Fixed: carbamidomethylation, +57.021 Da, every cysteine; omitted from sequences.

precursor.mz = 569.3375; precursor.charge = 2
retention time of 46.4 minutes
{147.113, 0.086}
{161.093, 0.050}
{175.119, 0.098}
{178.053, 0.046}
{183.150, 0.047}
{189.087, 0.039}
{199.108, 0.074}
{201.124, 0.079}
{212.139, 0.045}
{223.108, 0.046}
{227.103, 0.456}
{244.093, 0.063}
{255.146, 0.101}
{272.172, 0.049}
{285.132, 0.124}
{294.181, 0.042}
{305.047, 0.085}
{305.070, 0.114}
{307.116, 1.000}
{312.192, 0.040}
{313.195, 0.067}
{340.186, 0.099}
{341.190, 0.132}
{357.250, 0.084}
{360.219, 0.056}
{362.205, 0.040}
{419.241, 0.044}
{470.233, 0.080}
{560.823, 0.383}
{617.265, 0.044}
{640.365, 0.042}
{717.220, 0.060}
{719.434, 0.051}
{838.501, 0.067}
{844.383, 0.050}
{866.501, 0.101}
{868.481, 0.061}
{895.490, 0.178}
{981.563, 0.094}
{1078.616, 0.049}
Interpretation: RLAQIHFPR (prob. 0.99)
PTMs: none
Chemical formula: C52H84N18O11
Theoretical neutral mass: 1136.6567 Da
Explained intensity: 25%
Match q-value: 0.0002
Measured neutral mass: 1136.660 Da
Residues the ladder does not order: A3-H6
Peak annotations: 175.119 -> y1; 255.146 -> y2-NH3; 272.172 -> y2; 360.219 -> b6++; 419.241 -> y3; 560.823 -> precursor-NH3++; 719.434 -> b6; 838.501 -> a7; 866.501 -> b7; 868.481 -> y7; 981.563 -> y8

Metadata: The sample comes from Mus musculus. Conditions of this sample: material: cerebrospinal fluid. Digest: trypsin. MS instrument: Q Exactive HF | fragmentation: HCD.